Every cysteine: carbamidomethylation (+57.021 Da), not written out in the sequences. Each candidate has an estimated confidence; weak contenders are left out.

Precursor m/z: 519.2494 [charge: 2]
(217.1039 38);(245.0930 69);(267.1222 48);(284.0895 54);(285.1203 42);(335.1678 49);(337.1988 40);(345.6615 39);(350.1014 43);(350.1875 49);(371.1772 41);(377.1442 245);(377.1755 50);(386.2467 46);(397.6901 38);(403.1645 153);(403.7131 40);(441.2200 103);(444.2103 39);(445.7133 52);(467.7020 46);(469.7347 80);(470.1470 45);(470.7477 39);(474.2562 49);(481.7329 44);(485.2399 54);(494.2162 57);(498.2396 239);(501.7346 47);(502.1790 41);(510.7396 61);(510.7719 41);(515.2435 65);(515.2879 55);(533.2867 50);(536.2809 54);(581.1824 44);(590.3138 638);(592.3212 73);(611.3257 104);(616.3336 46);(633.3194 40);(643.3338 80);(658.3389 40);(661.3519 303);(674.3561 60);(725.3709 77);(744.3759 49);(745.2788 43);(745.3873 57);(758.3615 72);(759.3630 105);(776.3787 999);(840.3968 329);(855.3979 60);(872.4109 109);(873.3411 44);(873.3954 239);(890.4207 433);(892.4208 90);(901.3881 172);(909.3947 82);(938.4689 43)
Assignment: FNDAGEEKK (confidence 0.99)
Mods: none | Elemental formula: C44H68N12O17 | Monoisotopic mass: 1036.4825 Da | Error: +1.6 ppm | Backbone bonds with an ion: 5 of 8 | Measured neutral mass: 1036.484 Da | Stretches of unproven order: E6-K9
Assigned peaks:
ion	m/z
y(4)	533.2867
y(5)	590.3138
y(6)	661.3519
y(7)	776.3787
y(8)	890.4207
y(8)^2	445.7133
b(3)	377.1442
y(6)-H2O	643.3338
y(7)-H2O	758.3615
y(8)-H2O	872.4109
y(8)-NH3	873.3954
b(2)-NH3	245.0930
b(7)-H2O	745.2788
prec-NH3^2	510.7396
GEEK internal	444.2103

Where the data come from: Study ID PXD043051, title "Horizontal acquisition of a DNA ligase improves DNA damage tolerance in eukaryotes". Sample source (organism): Adineta vaga. Sample conditions: material: whole animal soluble protein extract. The enzyme used for digestion was trypsin. The mass spectrometer was timsTOF Pro.